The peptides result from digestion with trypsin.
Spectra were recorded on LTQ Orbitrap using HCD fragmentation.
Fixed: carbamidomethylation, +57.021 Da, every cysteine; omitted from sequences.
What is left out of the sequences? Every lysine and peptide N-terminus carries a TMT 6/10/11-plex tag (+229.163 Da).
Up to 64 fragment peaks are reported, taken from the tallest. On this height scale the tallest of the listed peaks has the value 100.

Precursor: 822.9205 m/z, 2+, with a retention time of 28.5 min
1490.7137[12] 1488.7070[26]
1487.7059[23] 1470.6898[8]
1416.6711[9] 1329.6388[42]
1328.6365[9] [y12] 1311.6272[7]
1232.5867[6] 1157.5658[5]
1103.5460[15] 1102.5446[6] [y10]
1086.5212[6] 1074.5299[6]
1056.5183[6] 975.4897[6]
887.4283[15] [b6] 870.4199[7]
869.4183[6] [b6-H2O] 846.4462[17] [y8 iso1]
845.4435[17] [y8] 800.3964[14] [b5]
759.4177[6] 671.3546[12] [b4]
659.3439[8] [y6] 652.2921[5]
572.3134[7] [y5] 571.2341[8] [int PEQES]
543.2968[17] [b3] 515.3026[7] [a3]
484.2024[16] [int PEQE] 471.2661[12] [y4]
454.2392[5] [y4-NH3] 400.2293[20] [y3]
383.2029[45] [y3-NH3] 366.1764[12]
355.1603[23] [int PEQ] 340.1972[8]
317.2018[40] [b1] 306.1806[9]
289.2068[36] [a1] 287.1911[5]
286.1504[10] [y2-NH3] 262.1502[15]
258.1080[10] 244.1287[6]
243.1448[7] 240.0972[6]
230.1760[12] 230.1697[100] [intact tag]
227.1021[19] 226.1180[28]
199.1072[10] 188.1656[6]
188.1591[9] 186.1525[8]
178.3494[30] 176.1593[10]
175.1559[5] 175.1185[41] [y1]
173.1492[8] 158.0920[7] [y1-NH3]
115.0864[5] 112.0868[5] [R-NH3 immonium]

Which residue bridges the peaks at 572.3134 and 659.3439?
The residue mass of serine (S) is 87.0320, which matches the gap of 87.0305.

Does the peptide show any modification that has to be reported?
Nope.

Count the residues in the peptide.
Residue count: 13.

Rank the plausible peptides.
SPEQESVSTAPQR
Match probability: 99%

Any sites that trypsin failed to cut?
Count: 0.